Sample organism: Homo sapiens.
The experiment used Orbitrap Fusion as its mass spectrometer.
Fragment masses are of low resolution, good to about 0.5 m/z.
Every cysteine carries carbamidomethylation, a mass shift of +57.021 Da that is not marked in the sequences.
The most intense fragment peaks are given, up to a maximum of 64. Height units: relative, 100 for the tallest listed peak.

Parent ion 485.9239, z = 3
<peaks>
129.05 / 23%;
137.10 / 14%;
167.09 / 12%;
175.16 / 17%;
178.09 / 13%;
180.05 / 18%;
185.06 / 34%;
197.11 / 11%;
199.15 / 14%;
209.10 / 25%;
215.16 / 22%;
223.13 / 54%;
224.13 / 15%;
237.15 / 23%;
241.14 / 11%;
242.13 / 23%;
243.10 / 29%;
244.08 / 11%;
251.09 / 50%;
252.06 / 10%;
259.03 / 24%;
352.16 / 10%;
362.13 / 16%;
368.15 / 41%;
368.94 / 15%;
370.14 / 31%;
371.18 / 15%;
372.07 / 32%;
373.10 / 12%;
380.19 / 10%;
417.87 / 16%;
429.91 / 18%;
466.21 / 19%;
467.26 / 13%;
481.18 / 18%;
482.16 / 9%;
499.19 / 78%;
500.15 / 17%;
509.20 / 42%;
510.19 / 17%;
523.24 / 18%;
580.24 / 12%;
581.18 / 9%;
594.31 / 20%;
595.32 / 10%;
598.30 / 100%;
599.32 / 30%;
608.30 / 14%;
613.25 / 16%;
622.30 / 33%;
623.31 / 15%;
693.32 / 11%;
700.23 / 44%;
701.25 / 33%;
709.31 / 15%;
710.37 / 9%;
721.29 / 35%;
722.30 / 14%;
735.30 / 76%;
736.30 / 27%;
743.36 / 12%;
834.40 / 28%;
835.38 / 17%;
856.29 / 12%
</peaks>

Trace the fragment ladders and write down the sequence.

The 3+ precursor at m/z 485.9239 corresponds to a neutral mass of 1454.750 Da.

y series, read from the C-terminus, starting from water plus a proton (19.018):
y 185.06: +166.04 = an unread stretch
y 242.13: +57.07 = G
y 370.14: +128.01 = K/Q
y 499.19: +129.05 = E
y 598.30: +99.11 = V
y 735.30: +137.00 = H
y 834.40: +99.10 = V
Beyond the last y ion, up to the whole peptide (MH+): 621.36 = an unread stretch

Reading from the N-terminal end, the b series starts at a proton (1.007):
b2 251.09: +250.08 = a gap that fits H + L/I, or S + Y (order open)
b3 380.19: +129.10 = E
b4 509.20: +129.01 = E
b5 622.30: +113.10 = L/I
b6 721.29: +98.99 = V

That gives [gap 250.08]EELVHVE(K/Q)G[gap 166.04]; these steps do not settle the rest. Read L as L or I.

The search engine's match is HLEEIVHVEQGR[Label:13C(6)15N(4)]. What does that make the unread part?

- HL: calculated 250.143, observed 250.08
- R[Label:13C(6)15N(4)]: calculated 166.109, observed 166.04
Peptide mass: 1454.751 Da (calculated).

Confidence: 0.99
Fragment ions: y1-H2O = 167.09, y1 = 185.06, a2 = 223.13, y2 = 242.13, b2 = 251.09, b3-H2O = 362.13, y6^2 = 368.15, y3 = 370.14, b3 = 380.19, y7^2 = 417.87, b7^2 = 429.91, y4-H2O or a4 = 481.18, y4 = 499.19, y4 iso1 = 500.15, b4 = 509.20, b4 iso1 = 510.19, y5-H2O = 580.24, a5 or y10-H2O^2 = 594.31, y5 = 598.30, y5 iso1 = 599.32, b10^2 = 608.30, b5 = 622.30, b5 iso1 = 623.31, b6 = 721.29, b6 iso1 = 722.30, y6 = 735.30, y6 iso1 = 736.30, y7 = 834.40, y7 iso1 = 835.38